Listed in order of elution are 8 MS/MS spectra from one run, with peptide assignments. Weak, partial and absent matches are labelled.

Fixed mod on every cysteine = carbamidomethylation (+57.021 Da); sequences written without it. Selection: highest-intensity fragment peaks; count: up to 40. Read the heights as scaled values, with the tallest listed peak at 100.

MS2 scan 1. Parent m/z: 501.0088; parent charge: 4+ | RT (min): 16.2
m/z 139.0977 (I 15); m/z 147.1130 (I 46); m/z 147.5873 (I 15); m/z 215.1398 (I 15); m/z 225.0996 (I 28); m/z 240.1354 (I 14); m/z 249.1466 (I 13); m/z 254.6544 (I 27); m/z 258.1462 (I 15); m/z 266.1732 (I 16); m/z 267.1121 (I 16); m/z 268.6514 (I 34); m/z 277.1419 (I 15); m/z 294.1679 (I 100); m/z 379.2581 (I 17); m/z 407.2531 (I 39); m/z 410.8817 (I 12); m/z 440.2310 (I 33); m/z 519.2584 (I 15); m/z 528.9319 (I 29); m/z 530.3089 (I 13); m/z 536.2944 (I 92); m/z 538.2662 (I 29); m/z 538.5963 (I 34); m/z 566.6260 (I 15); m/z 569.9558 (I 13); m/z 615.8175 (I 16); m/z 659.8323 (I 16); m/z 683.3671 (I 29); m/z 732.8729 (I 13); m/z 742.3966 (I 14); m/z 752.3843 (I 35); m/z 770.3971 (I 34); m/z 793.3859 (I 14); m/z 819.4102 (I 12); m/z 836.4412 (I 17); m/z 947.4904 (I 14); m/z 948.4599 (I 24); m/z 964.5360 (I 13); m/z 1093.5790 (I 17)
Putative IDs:
1) RHLEFSHEQYRELQK isolated at M+1, confident
Fragment assignments:
147.1130: y1
147.5873: b2^2
225.0996: internal SH
258.1462: y2-NH3
266.1732: a2
267.1121: internal HE
268.6514: b4^2
277.1419: b2-NH3
294.1679: b2
379.2581: a3
407.2531: b3
410.8817: y9^3
536.2944: b4
538.2662: b12^3
538.5963: b12^3 iso1
615.8175: y9^2
683.3671: b5
732.8729: y11^2
752.3843: b6-H2O
770.3971: b6
947.4904: y7-NH3
964.5360: y7
1093.5790: y8

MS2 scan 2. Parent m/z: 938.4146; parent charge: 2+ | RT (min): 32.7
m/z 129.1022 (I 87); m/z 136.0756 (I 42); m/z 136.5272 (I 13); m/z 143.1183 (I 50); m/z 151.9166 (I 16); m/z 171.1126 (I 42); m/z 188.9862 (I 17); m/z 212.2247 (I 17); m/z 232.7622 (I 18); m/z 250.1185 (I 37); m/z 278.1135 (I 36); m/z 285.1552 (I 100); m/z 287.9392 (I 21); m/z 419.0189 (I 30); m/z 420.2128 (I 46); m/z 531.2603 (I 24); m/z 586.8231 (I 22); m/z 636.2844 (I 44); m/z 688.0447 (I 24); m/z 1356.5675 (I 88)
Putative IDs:
1) AVNYAGGYQEWSEKEGS isolated at M+1, fairly confident
Fragment assignments:
136.0756: Imm-Y
143.1183: a2
171.1126: b2
250.1185: internal NY-CO
278.1135: internal NY
285.1552: b3
420.2128: y4
636.2844: y6
1356.5675: y12

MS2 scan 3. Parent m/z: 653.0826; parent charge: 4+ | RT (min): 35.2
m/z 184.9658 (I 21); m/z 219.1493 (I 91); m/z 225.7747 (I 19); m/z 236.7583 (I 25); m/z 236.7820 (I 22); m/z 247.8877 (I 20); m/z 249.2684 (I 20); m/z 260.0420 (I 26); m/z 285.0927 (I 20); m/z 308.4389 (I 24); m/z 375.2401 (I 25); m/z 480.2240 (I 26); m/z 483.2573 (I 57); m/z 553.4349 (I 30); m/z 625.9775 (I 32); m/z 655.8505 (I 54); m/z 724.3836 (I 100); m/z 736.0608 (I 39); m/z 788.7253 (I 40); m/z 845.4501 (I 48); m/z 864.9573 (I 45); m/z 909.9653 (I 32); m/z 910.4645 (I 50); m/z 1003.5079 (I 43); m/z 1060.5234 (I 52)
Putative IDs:
1) FVKDNWEELHNRYQGGFLISR isolated at M+1, fairly confident
Fragment assignments:
219.1493: a2
375.2401: b3
483.2573: y12^3
655.8505: y11^2
724.3836: y12^2
845.4501: y14^2
909.9653: y15^2
910.4645: y15^2 iso1

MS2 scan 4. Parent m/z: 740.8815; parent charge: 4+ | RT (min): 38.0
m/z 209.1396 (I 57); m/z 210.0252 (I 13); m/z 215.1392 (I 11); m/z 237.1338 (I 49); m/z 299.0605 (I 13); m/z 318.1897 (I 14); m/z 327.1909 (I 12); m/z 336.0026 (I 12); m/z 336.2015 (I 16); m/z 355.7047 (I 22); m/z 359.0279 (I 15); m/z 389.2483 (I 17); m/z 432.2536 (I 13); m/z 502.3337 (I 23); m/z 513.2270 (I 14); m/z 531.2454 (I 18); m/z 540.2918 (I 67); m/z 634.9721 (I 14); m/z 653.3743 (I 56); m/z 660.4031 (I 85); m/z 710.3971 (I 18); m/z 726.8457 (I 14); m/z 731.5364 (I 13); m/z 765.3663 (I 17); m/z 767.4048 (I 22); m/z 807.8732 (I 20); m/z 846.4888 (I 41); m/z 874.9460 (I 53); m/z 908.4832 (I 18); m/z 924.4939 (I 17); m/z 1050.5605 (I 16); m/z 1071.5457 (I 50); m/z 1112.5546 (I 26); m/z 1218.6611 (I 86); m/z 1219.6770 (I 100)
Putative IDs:
1) HVVGFLGGSGSNVSEGKEPAGFWSALGGKK isolated at M+1, fairly confident
Fragment assignments:
209.1396: a2
237.1338: b2
318.1897: b3-H2O
327.1909: b6^2
336.2015: b3
355.7047: b7^2
389.2483: y4
502.3337: y5
540.2918: b5
653.3743: b6
660.4031: y7
710.3971: b7
846.4888: y8
874.9460: y17^2
924.4939: y18^2
1050.5605: y10
1112.5546: b12
1218.6611: y12

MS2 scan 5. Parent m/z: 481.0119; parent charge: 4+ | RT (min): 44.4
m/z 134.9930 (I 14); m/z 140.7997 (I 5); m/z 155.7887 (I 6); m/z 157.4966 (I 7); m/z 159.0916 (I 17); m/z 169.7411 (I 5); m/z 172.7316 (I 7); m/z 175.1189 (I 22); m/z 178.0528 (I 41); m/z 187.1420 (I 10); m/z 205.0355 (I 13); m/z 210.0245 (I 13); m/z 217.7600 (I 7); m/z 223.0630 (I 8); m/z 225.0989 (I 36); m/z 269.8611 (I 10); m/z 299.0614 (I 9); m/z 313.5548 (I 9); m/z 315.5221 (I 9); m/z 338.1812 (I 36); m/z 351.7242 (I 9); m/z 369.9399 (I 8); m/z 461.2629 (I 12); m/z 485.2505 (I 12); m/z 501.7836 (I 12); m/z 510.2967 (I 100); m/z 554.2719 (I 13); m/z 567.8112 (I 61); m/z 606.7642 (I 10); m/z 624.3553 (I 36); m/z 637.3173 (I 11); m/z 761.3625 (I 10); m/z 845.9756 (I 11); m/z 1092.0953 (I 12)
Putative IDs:
1) HSLFSTIDWNKLFRR isolated at M+1, confident
Fragment assignments:
159.0916: Imm-W
175.1189: y1
225.0989: b2
338.1812: b3
351.7242: y5-NH3^2
461.2629: y3-NH3
485.2505: b4
501.7836: y7-NH3^2
510.2967: y7^2
554.2719: b5-H2O
567.8112: y8^2
624.3553: y9^2

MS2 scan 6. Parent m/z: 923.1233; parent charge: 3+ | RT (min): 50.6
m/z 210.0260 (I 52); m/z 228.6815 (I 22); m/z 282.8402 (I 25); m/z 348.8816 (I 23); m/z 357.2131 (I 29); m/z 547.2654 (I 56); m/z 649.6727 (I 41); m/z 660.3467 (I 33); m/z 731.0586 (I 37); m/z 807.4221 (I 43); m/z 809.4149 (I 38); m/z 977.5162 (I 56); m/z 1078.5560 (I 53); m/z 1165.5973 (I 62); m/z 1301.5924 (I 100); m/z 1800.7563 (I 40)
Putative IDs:
1) VRINCNTAGGEEWLSTGLFLSPGMR isolated at M+2, fairly confident
Fragment assignments:
547.2654: y5
660.3467: y6
807.4221: y7
977.5162: y9
1078.5560: y10
1165.5973: y11
1301.5924: b12

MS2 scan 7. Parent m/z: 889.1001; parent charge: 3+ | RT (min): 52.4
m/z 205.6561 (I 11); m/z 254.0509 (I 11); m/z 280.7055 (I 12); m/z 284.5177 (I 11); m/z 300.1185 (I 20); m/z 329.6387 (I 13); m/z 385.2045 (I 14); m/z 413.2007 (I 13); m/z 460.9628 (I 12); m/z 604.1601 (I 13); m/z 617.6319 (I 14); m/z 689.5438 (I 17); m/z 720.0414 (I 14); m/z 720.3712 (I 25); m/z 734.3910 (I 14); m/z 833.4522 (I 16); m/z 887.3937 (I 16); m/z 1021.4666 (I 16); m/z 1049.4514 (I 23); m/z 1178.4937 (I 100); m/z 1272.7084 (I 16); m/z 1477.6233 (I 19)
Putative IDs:
1) YSNRMYAYEPSDIQLLLSNMQK isolated at M+1, tentative
Fragment assignments:
300.1185: internal PSD
413.2007: internal PSDI
720.3712: y6
833.4522: y7
1049.4514: b8
1178.4937: b9

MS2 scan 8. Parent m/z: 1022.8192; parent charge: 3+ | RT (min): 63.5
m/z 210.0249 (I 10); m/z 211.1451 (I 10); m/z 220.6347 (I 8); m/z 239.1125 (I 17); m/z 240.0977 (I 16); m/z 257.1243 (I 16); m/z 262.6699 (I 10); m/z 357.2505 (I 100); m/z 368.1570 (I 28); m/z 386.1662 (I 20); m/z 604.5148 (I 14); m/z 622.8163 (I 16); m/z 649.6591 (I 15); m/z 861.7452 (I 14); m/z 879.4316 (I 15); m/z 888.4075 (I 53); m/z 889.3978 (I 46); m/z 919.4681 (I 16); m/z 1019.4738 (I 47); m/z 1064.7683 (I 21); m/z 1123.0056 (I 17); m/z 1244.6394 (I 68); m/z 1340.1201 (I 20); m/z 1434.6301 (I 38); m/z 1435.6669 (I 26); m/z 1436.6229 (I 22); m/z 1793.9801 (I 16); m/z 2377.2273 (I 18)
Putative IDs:
1) QGAEPPTFTGWFQAWDPKMWETDPLK isolated at M+3, tentative
Fragment assignments:
211.1451: internal PL
239.1125: b3-H2O
240.0977: b3-NH3
257.1243: b3
357.2505: y3
368.1570: b4-H2O
386.1662: b4
622.8163: y10^2
1019.4738: y8
1244.6394: y10

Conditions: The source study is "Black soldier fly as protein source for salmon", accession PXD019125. Sample: Salmo salar. Sample conditions: material: skin mucus; time: 7 weeks of feeding. enzyme=trypsin. The instrument in this experiment was Q Exactive; ions were fragmented by HCD.